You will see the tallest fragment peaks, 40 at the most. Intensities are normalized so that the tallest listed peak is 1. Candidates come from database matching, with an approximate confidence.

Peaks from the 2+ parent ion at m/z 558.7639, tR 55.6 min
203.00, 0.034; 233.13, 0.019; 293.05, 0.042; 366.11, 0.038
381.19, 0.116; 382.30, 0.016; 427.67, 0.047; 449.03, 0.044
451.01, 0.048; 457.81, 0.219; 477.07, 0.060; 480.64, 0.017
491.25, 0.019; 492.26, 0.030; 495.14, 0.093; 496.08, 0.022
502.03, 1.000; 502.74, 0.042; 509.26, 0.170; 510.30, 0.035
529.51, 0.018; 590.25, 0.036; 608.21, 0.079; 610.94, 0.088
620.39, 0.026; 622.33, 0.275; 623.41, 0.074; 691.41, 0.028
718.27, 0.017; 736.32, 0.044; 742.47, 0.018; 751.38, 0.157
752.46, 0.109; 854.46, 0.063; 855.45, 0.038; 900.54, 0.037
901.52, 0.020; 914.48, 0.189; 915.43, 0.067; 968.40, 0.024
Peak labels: y5 = 622.33, y7 2+ = 457.81, y7 = 914.48, y4 = 509.26, y6 = 751.38, y3 = 381.19, b4 = 495.14, b5 = 608.21, y5 iso1 = 623.41, y7 iso1 = 915.43, b4-H2O = 477.07, b6 = 736.32, b3 = 366.11, b5-H2O = 590.25, y4 iso1 = 510.30, b2 = 203.00, y4-NH3 = 492.26, b4 iso1 = 496.08, y4-H2O = 491.25, b6-H2O = 718.27, y3 iso1 = 382.30
Candidate sequences:
- SDYEIQSFK, probability 99%
Modified residues: none; Intensity explained: 51%; Backbone bonds with an ion: 5 of 8; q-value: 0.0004; From protein: Lipoprotein (mhp424, Q600N1); Protein positions: 183-191; Protein's organism: Mesomycoplasma hyopneumoniae; Observed mass: 1115.513 Da; Residues whose order the peaks leave open: S1-D2, S7-K9

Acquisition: Organisms in this study: Mesomycoplasma hyopneumoniae 232 and Mycoplasma feriruminatoris. Proteins were digested with trypsin. Setup: LTQ Orbitrap Velos, CID. Expect fragment mass errors of up to 0.5 m/z.